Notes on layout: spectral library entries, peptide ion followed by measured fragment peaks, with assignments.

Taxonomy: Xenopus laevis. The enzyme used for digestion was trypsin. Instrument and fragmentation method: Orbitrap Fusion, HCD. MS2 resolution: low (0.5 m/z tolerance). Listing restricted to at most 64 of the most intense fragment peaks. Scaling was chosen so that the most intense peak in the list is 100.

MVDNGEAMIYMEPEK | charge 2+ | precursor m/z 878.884
129.06 100 y1-H2O
130.08 17
136.12 30 Y immonium
147.17 25 y1
159.13 15
175.11 21
201.13 17
203.11 63 a2
204.15 19
231.20 20 b2
244.15 42
258.24 14 y2-H2O
301.07 28
346.20 19 b3
357.14 14
373.16 59 y3
374.10 20 y3 isotope
389.14 13
424.34 14
454.21 16
469.06 14
470.15 14
474.53 15
484.21 15 y4-H2O
502.21 15 y4
536.24 16
589.53 18
601.21 18
629.24 12 b6-NH3
633.40 18 y5
663.59 16
689.97 14
700.33 24 b7-NH3
740.36 17
764.76 17
779.49 17
796.33 26 y6
797.23 19
822.91 16
824.46 16
837.42 28
860.56 22
906.17 13
909.45 24 y7
910.30 14 y7 isotope
988.71 12
1040.38 13 y8
1063.90 15
1073.58 13
1111.50 27 y9
1112.47 19 y9 isotope
1137.64 17
1151.16 14
1187.24 15
1214.96 14
1215.88 15
1216.96 14
1288.36 13
1297.49 16 y11
1398.65 14
1399.72 13
1400.76 14
1526.59 17 y13
1527.64 13 y13 isotope
Estimated confidence: very strong